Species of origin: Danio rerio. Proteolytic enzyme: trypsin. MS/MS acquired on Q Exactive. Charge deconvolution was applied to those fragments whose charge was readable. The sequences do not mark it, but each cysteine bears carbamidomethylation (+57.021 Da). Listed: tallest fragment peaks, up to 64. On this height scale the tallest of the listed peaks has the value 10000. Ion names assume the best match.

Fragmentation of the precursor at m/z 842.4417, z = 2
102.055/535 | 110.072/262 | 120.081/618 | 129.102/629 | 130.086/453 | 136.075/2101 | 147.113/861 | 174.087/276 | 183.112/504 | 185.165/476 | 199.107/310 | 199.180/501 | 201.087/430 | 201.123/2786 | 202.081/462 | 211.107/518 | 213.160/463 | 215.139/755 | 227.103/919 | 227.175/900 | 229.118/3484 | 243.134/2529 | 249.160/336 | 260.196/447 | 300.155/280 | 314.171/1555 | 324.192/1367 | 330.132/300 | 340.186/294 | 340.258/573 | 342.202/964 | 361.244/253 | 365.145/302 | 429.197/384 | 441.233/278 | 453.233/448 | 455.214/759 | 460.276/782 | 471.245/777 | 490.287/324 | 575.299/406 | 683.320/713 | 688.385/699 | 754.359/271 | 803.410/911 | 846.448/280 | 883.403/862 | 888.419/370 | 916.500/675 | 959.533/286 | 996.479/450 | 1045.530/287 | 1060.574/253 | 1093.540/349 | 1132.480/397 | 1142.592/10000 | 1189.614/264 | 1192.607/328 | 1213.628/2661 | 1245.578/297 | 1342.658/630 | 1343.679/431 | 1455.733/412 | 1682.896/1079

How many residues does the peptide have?
The peptide has 15 residues.

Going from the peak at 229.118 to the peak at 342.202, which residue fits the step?
Delta = 113.084; match: leucine or isoleucine (L/I) (residue mass 113.084).

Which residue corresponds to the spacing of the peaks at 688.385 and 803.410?
The spacing comes out at 115.025. That corresponds to aspartate (D), residue mass 115.027.

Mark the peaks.
147.113: y1 +K | 260.196: y2 +L | 460.276: y4 +AE | 575.299: y5 +D | 688.385: y6 +L | 803.410: y7 +D | 916.500: y8 +I | 1045.530: y9 +E | 1142.592: y10 +P | 1213.628: y11 +A | 229.118: b2 +EV | 342.202: b3 +L | 471.245: b4 +E | 996.479: b9 | 129.102: y1-18 | 130.086: y1-17 | 211.107: b2-18 | 324.192: b3-18 | 453.233: b4-18 | 102.055: a1 | 201.123: a2 | 185.165: int(VL-28) | 199.107: int(PE-28) | 201.087: int(EA) | 213.160: int(VL) | 215.139: int(LE-28) | 227.103: int(PE) | 243.134: int(LE) | 300.155: int(LDA) | 314.171: int(LEA) | 340.186: int(PEI) | 429.197: int(LDAE) | 455.214: int(PEID) | 683.320: int(PEIDLD)

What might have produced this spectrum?
EVLEAPEIDLDAELK (confident, 99%)

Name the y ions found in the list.
y1, y2, y4, y5, y6, y7, y8, y9, y10 and y11.

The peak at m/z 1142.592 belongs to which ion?
Ion y10 is the peak at m/z 1142.592: the last 10 residues (PEIDLDAELK), charge 1+.

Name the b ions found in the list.
b2, b3, b4 and b9.